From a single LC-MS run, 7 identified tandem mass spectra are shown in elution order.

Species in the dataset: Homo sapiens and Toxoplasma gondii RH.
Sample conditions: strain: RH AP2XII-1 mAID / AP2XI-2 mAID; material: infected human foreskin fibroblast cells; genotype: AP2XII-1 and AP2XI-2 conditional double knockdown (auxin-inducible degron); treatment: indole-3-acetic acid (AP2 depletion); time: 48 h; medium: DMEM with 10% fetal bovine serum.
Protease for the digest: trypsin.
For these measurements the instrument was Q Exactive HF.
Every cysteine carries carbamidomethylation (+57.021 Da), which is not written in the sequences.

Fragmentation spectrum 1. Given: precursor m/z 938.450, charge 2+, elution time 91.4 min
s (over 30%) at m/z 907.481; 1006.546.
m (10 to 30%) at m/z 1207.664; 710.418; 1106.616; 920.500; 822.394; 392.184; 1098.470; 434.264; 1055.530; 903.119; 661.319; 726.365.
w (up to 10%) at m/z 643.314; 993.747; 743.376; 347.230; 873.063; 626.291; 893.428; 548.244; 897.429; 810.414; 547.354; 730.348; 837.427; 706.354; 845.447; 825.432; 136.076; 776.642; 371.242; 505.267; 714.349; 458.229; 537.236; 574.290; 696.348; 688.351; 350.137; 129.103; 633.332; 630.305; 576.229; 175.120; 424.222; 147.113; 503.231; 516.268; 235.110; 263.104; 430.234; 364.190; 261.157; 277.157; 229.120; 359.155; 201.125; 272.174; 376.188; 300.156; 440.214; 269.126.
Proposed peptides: {"KDDVTFDGQTMTLYNK": "90%"}
Calculated mass: 1874.8720 Da
Matched intensity: 8%
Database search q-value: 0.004
Order not fixed by the main ion series: K1-D3, T5-F6, G8-L13
Peak labels: {"y9": 1055.530, "b6": 706.354, "immonium Y": 136.076, "b4": 458.229, "y1-H2O": 129.103, "y3": 424.222, "y1": 147.113, "a4": 430.234, "y2": 261.157, "b3": 359.155, "b4-H2O": 440.214}

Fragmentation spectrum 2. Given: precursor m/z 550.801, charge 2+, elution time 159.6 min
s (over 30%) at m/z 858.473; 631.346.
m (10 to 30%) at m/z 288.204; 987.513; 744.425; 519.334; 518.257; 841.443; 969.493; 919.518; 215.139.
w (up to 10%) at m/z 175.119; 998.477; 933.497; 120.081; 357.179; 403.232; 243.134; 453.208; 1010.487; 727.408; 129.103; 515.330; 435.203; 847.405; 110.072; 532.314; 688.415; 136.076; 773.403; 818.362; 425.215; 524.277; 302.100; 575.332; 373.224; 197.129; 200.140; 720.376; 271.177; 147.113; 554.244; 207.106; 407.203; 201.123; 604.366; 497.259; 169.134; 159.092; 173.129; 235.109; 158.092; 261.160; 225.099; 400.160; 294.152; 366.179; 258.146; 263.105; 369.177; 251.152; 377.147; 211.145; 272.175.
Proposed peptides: {"LENLLDDLR": "99%"}
Calculated mass: 1099.5873 Da
Matched intensity: 62%
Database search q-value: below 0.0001
Order not fixed by the main ion series: none
Peak labels: {"y7": 858.473, "y5": 631.346, "y2": 288.204, "y8": 987.513, "y6": 744.425, "y4": 518.257, "y7-NH3": 841.443, "y8-H2O": 969.493, "a2": 215.139, "y1": 175.119, "b3": 357.179, "y3": 403.232, "b2": 243.134, "y6-NH3": 727.408, "y2-NH3": 271.177, "y1-NH3": 158.092}

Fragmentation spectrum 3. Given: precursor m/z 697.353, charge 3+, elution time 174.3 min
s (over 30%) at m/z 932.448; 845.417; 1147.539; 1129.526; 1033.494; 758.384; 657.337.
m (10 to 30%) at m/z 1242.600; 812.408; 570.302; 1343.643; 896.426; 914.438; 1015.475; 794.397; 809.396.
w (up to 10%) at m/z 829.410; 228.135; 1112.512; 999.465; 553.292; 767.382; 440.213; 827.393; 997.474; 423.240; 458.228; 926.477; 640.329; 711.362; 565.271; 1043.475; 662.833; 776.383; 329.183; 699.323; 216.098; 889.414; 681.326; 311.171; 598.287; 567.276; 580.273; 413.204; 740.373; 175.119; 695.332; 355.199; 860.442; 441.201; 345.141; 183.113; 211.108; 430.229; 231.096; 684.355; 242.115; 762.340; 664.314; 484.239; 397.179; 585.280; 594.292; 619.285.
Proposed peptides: {"LNTELSATLNTSSTSFTFR": "99%"}
Calculated mass: 2089.0328 Da
Matched intensity: 75%
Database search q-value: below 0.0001
Order not fixed by the main ion series: L1-N2, L5-L9, T17-F18
Peak labels: {"y8": 932.448, "y7": 845.417, "y10": 1147.539, "y10-H2O": 1129.526, "y9": 1033.494, "y6": 758.384, "y5": 657.337, "b8-H2O": 812.408, "y4": 570.302, "y8-H2O": 914.438, "b2": 228.135, "b4-H2O": 440.213, "y3": 423.240, "b4": 458.228, "b9-NH3": 926.477, "b6-H2O": 640.329, "b7-H2O": 711.362, "y10-H2O^2+": 565.271, "b3": 329.183, "NT internal": 216.098, "b3-H2O": 311.171, "y6-H2O": 740.373, "y1": 175.119, "b4-NH3": 441.201, "NTE internal": 345.141, "b2-NH3": 211.108, "a4": 430.229, "TE internal": 231.096}

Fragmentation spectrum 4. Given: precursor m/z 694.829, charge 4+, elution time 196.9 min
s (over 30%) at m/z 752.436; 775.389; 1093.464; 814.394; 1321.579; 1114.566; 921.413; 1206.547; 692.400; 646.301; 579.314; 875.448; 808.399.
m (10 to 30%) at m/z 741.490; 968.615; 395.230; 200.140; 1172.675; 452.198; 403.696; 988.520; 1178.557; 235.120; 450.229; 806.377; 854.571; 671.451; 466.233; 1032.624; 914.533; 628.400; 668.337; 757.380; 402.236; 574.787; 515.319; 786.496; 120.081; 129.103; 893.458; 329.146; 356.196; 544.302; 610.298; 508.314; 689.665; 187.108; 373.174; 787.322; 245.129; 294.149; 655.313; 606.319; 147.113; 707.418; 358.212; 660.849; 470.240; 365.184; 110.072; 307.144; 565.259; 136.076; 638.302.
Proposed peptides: {"DVNLKEDPHFFLDLGDDVRDECK": "90%"}
Calculated mass: 2775.2810 Da
Matched intensity: 31%
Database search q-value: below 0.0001
Order not fixed by the main ion series: D1-N3, L4-D7, P8-L12, G15-D16, V18-E21
Peak labels: {"y9": 1093.464, "b7": 814.394, "y11": 1321.579, "y7": 921.413, "y10": 1206.547, "y7-H2O^2+": 452.198, "y6^2+": 403.696, "b10-NH3": 1178.557, "y6": 806.377, "immonium F": 120.081, "y1-H2O": 129.103, "b3": 329.146, "a2": 187.108, "KED internal": 373.174, "y1": 147.113, "immonium H": 110.072, "y2": 307.144}
Apparently also in the isolation window: NLQNLLILTAM[Oxidation]K, charge 2, m/z 694.40; its peaks: y2 294.149, b3 356.196, y3 365.184, y4 466.233, b4 470.240, y6 692.400

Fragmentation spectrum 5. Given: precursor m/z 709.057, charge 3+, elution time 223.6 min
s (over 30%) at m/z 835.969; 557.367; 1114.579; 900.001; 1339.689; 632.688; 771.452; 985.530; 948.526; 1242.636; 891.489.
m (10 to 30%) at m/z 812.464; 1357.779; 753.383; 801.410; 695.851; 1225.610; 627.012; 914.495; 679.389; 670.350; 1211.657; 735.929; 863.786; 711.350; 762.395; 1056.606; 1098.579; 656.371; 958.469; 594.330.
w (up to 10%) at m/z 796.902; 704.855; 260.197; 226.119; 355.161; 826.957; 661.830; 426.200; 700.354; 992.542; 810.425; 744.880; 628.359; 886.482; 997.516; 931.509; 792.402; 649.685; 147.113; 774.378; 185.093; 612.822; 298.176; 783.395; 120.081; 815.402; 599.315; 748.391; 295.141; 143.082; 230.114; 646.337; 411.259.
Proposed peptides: {"AASPQEALTTVLRDDPSILK": "99%"}
Calculated mass: 2124.1426 Da
Matched intensity: 47%
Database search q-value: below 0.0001
Order not fixed by the main ion series: T9-V11, L12-D15, P16-I18
Peak labels: {"y15^2+": 835.969, "y5": 557.367, "y16^2+": 900.001, "y17^3+": 632.688, "y14^2+": 771.452, "y17^2+": 948.526, "y16-NH3^2+": 891.489, "y12": 1357.779, "y12^2+": 679.389, "y13^2+": 735.929, "y9": 1056.606, "y2": 260.197, "PQ internal": 226.119, "PQE internal": 355.161, "PQEA internal": 426.200, "y1": 147.113, "SP internal": 185.093, "PSI internal": 298.176, "b2": 143.082, "b3": 230.114, "PSIL internal": 411.259}

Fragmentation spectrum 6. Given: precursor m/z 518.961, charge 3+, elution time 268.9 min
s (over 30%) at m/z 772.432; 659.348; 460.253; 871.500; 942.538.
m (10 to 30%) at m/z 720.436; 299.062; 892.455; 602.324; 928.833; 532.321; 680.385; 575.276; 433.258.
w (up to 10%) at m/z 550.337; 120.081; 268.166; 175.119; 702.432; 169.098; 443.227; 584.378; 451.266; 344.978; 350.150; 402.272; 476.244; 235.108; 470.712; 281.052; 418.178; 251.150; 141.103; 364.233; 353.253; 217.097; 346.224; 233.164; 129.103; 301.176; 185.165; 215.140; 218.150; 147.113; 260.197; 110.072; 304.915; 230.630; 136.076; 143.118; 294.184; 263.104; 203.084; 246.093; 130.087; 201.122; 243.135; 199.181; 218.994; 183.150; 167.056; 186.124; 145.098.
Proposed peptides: {"HLLSVLGLFDPSTR": "99%"}
Calculated mass: 1553.8566 Da
Matched intensity: 33%
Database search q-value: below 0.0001
Order not fixed by the main ion series: H1-L2, L8-F9, P11-T13
Peak labels: {"y4": 460.253, "b7": 720.436, "y8": 892.455, "b5-H2O": 532.321, "y5": 575.276, "b4-H2O": 433.258, "b5": 550.337, "immonium F": 120.081, "y1": 175.119, "b7-H2O": 702.432, "y4-NH3": 443.227, "b4": 451.266, "b2": 251.150, "b3": 364.233, "b3-H2O": 346.224, "immonium H": 110.072, "y4^2+": 230.630}

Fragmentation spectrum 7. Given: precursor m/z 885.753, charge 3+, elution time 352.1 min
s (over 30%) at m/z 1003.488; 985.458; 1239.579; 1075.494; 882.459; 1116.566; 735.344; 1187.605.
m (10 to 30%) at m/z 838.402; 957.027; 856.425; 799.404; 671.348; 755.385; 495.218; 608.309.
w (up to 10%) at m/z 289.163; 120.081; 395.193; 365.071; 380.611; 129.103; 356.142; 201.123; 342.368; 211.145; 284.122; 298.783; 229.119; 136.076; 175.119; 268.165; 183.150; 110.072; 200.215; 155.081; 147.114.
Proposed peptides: {"ELHDIFTFLATEVEM[Oxidation]QGEM[Oxidation]INR": "90%"}
Calculated mass: 2654.2356 Da
Matched intensity: 56%
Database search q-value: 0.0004
Order not fixed by the main ion series: E1-D4, T11-Q16, G17-I20
Peak labels: {"b8": 1003.488, "b9": 1116.566, "y6": 735.344, "b10": 1187.605, "b7-H2O": 838.402, "b7": 856.425, "y7-CH4SO": 799.404, "y6-CH4SO": 671.348, "b6": 755.385, "b4": 495.218, "b5": 608.309, "y2": 289.163, "immonium F": 120.081, "DI-CO internal": 201.123, "DI internal": 229.119, "y1": 175.119, "immonium H": 110.072}